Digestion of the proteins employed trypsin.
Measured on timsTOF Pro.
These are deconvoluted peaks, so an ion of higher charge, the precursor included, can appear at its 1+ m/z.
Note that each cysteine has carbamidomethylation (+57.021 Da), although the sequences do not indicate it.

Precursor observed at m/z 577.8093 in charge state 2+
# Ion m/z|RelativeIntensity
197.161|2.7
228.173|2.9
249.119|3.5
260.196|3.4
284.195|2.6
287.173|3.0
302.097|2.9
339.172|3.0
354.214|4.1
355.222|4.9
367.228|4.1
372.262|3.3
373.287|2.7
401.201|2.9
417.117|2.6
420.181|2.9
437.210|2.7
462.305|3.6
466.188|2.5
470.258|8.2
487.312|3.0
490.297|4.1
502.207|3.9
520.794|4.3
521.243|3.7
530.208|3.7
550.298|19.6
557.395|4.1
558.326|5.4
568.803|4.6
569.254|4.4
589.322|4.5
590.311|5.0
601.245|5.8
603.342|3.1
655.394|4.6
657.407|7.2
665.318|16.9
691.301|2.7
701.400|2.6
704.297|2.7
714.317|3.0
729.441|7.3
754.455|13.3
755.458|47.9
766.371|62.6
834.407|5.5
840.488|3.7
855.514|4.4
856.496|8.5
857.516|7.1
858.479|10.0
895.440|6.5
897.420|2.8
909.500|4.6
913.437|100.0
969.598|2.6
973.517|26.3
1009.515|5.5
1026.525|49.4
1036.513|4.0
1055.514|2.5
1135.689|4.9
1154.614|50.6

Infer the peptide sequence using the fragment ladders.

With m/z 577.8093 and charge 2+, the precursor has a neutral mass of 1153.604 Da.

The y series is read from the C-terminus and starts from water plus a proton (19.018):
y 437.210: +418.192 = a gap, not read here
y 550.298: +113.088 = L/I
y 665.318: +115.020 = D
y 766.371: +101.053 = T
y 913.437: +147.066 = F
y 1026.525: +113.088 = L/I
Going from the last y ion to the whole peptide (MH+): 128.09 = K

Combined: KLFTDL[418.192 Da]. These steps give only the mass of each gap. L = Leu or Ile.

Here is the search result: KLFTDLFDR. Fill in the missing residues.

FDR weighs 418.196, for the gap of 418.192.
The peptide's calculated mass is 1153.613 Da.

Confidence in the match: 99%
Identified fragments:
420.181: y3-NH3
437.210: y3
462.305: a4
490.297: b4
550.298: y4
568.803: p-H2O++
665.318: y5
701.400: b6-NH3
766.371: y6
895.440: y7-H2O
913.437: y7
1009.515: y8-NH3
1026.525: y8
1154.614: p